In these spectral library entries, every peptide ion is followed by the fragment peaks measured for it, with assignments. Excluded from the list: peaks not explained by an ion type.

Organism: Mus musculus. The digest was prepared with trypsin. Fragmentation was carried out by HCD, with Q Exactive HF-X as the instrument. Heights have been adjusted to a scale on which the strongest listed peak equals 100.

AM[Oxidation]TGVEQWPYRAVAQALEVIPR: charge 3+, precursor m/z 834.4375
219.079 : 22 b(2)
258.145 : 8 int TGV
272.172 : 13 y(2)
412.222 : 8 b(5)-CH4SO
484.323 : 12 y(4)
613.367 : 13 y(5)
726.453 : 16 y(6)
791.956 : 67 y(14)²⁺
813.103 : 13 prec-CH4SO³⁺
884.993 : 43 y(15)²⁺
925.534 : 11 y(8)
940.500 : 13 y(16)-NH3²⁺
949.026 : 32 y(16)²⁺
996.594 : 20 y(9)
1013.549 : 64 y(17)²⁺
1050.504 : 9 b(19)-NH3²⁺
1063.085 : 19 y(18)²⁺
1091.593 : 58 y(19)²⁺
1133.586 : 13 y(20)-NH3²⁺
1142.122 : 100 y(20)²⁺
Match confidence: 99%